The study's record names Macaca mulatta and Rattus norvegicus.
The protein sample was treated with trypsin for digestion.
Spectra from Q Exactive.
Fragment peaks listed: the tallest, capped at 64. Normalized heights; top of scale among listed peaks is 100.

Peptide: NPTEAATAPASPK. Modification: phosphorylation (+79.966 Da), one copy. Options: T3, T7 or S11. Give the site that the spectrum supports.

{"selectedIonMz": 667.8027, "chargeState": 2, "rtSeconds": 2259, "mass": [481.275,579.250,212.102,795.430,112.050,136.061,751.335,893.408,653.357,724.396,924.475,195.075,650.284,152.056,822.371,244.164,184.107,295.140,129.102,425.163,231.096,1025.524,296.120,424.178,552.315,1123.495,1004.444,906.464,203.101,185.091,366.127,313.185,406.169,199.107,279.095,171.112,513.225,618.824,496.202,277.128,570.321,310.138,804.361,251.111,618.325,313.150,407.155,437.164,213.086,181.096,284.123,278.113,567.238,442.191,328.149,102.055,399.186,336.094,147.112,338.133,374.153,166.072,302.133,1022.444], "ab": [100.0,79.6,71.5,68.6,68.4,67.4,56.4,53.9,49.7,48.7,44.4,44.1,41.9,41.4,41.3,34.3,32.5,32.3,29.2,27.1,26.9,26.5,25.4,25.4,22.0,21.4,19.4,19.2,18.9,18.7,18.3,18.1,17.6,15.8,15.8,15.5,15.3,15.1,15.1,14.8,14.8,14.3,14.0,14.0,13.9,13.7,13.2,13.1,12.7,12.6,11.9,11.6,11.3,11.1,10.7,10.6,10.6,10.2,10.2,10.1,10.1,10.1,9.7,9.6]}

Placement on S11 fits y5 at 579.250 and y6 at 650.284; placement on T7 does not. The ion evidence from y5 at 579.250, y7 at 751.335 and y9 at 893.408 matches a modified S11 and not a modification on T3. site: S11 | peptide: NPTEAATAPAS[Phospho]PK.

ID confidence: confident, 99%
Fragment matches: y1 at 147.112 | y2 at 244.164 | y5 at 579.250 | y6 at 650.284 | y7 at 751.335 | y8 at 822.371 | y9 at 893.408 | y10 at 1022.444 | y11 at 1123.495 | b2 at 212.102 | b3 at 313.150 | b4 at 442.191 | b5 at 513.225 | y1-H2O at 129.102 | y3-H3PO4 at 313.185 | y5-H3PO4 at 481.275 | y6-H3PO4 at 552.315 | y7-H3PO4 at 653.357 | y8-H3PO4 at 724.396 | y8-H2O at 804.361 | y9-H3PO4 at 795.430 | y10-H3PO4 at 924.475 | y10-H2O at 1004.444 | y11-H3PO4 at 1025.524 | b2-NH3 at 195.075 | b3-H2O at 295.140 | b3-NH3 at 296.120 | b4-H2O at 424.178 | b4-NH3 at 425.163 | b5-NH3 at 496.202 | b6-NH3 at 567.238 | a2 at 184.107 | internal PT-CO at 171.112 | internal PT-H2O at 181.096 | internal PT at 199.107 | internal TE-CO at 203.101 | internal TE-H2O at 213.086 | internal TE at 231.096 | internal TEA-H2O at 284.123 | internal TEA at 302.133 | internal PTE-H2O at 310.138 | internal PTE at 328.149 | internal PAS[Phospho] at 336.094 | internal PTEA at 399.186 | imm. E at 102.055